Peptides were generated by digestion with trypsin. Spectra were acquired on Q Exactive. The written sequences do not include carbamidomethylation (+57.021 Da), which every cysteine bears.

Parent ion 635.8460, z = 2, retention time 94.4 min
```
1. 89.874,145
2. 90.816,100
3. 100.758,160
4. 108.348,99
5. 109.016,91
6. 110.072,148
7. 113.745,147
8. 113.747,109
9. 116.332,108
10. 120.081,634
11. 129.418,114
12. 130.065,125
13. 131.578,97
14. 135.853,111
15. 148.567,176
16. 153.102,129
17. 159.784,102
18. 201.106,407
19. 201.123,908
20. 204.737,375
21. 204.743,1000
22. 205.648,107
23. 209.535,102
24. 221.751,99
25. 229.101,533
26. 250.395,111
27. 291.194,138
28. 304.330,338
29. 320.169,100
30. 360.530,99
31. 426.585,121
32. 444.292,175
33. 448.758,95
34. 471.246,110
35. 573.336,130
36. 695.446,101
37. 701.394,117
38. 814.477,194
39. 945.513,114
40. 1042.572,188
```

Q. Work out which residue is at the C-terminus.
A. The residue is arginine (R).

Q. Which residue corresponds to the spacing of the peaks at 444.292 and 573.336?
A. Spacing 129.044 -> glutamate (E), residue mass 129.043.

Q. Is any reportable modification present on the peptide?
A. None to report.

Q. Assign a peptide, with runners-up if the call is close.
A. DIPMLQEVLGR [confident]

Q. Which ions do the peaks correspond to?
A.
  444.292 y(4)
  573.336 y(5)
  701.394 y(6)
  814.477 y(7)
  945.513 y(8)
  1042.572 y(9)
  201.123 a(2)

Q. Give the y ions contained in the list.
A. y4, y5, y6, y7, y8 and y9.

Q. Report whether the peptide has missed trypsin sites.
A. No missed cleavages.